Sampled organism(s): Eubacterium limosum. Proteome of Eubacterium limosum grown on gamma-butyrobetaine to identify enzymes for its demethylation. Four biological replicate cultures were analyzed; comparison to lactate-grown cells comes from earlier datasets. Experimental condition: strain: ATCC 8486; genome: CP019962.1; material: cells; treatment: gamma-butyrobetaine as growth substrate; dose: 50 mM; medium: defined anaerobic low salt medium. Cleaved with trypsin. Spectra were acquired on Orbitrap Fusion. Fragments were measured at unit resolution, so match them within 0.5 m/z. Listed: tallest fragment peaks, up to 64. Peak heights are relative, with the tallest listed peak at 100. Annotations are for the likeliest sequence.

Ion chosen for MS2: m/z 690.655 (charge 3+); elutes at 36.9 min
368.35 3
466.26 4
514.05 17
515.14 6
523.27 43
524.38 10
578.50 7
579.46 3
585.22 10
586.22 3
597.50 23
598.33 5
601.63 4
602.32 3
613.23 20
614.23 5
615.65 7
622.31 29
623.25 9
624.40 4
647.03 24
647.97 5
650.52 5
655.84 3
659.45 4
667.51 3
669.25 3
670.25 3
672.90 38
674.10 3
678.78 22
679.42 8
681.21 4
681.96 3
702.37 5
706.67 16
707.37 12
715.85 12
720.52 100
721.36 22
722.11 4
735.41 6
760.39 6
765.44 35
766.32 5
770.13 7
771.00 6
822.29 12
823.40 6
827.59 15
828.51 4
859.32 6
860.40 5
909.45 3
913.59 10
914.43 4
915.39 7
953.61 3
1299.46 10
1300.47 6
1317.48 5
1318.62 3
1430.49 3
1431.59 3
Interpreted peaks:
ion	m/z
y13++	720.52
y5	523.27
b14-H2O++	765.44
y6	622.31
y12++	647.03
y11++	597.50
b6-H2O	613.23
b5-H2O or y14+++	514.05
y15++	827.59
b13-H2O++	715.85
y8	822.29
y5 iso1	524.38
y17++	913.59
y6 iso1	623.25
y14++	770.13
b8-H2O	859.32
y7	735.41
y8 iso1	823.40
b6-H2O iso1	614.23
y4	466.26
y9	909.45
y7++	368.35
Peptide call: EDGDDVFVHFSSIVGDGFK (confidence 99%)
PTMs: none
Elemental formula: C93H132N22O32
Calculated monoisotopic mass: 2068.9378 Da
Share of listed intensity explained: 58%
Backbone bonds with an ion: 12 of 18
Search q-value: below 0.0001
Protein's organism: Eubacterium limosum
Measured neutral mass: 2068.943 Da
Order not fixed by the main ion series: E1-D2, G3-D4, H9-F10, D16-K19